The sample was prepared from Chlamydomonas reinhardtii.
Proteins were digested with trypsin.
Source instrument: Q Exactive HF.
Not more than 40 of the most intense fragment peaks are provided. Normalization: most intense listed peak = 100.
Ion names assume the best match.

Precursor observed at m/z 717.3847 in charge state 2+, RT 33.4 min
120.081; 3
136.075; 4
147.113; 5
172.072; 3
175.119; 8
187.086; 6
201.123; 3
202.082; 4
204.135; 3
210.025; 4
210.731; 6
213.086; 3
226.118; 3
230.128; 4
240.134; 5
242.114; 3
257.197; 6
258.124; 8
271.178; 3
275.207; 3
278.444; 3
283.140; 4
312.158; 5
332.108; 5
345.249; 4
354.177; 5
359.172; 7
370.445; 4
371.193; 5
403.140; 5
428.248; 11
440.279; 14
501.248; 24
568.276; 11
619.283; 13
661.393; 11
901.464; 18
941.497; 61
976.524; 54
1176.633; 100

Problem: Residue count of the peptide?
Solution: It contains 13 residues.

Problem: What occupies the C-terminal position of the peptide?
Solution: Lysine, K.

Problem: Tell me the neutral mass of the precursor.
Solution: Using (m/z − 1.00728) × 2, the mass is 1432.755 Da.

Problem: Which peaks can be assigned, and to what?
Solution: y11+ = 1176.633 | y9+ = 976.524 | y6+ = 661.393 | b2+ = 258.124 | b3+ = 359.172 | y2-H2O+ = 257.197 | y1+ = 147.113 | a2+ = 230.128 | y2+ = 275.207 | int TV = 201.123

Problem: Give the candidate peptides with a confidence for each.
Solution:
1) AWTVSEVAESVKK [confident]

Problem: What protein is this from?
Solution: Uncharacterized protein (CHLRE_06g294950v5, A0A2K3DQI2), residues 177 to 189.

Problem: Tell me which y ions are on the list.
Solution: y1, y2, y6, y9 and y11.